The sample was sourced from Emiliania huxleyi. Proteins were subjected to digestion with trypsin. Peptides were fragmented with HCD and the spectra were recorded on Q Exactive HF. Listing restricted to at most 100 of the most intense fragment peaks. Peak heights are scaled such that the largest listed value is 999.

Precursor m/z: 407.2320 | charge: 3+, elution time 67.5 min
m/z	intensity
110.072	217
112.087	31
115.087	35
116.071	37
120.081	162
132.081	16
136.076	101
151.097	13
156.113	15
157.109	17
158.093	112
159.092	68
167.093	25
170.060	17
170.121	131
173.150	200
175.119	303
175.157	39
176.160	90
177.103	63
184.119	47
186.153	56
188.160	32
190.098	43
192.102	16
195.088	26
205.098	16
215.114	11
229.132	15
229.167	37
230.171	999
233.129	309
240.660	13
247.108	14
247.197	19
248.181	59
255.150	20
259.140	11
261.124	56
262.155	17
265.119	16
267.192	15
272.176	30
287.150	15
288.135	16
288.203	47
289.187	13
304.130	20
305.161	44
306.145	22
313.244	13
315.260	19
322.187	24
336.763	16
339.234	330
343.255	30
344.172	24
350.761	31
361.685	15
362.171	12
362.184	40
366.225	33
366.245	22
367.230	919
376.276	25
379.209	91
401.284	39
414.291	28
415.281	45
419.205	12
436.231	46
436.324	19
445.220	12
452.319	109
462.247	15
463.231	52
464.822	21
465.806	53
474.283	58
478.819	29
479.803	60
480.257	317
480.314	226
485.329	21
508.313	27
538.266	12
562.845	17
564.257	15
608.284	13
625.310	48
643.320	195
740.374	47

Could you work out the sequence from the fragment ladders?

The neutral mass of the precursor (m/z 407.2320, 3+) is 1218.674 Da.

From a start of water plus a proton (19.018), the y ions read from the C-terminal end:
y1 175.119: +156.101 = R
y2 322.187: +147.068 = F
y3 379.209: +57.022 = G
y4 480.257: +101.048 = T
y5 643.320: +163.063 = Y
y6 740.374: +97.054 = P
Delta mass, final y ion to intact peptide (MH+): 479.31 = a gap that could be H + L/I, after taking off the terminal +229.16

Reading from the N-terminal end, the b series starts at a proton (1.007):
b1 367.230: +366.223 = H with the terminal +229.16
b2 480.314: +113.084 = L/I

Peptide matched to the spectrum: (+229.16)-HIPYTGFR, computed mass 1218.671 Da. The ladders do not distinguish L from I.

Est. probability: 99%
Explained peaks: 230.17 -> tag ion, 367.23 -> b1, 339.23 -> a1, 480.26 -> y4, 233.13 -> internal PY-CO, 175.12 -> y1, 480.31 -> b2, 110.07 -> immonium H, 643.32 -> y5, 120.08 -> immonium F, 158.09 -> y1-NH3, 452.32 -> a2, 136.08 -> immonium Y, 379.21 -> y3, 177.10 -> internal GF-CO, 261.12 -> internal PY, 463.23 -> y4-NH3, 625.31 -> y5-H2O, 740.37 -> y6, 184.12 -> b1 2+, 305.16 -> y2-NH3, 362.18 -> y3-NH3, 112.09 -> immonium R-NH3, 322.19 -> y2, 306.15 -> internal TGF, 157.11 -> y1-H2O, 265.12 -> internal YT, 288.14 -> internal TGF-H2O, 205.10 -> internal GF, 462.25 -> y4-H2O, 361.69 -> y6-H2O 2+, 247.11 -> internal YT-H2O, 240.66 -> b2 2+, 289.19 -> b3 2+, 362.17 -> internal PYT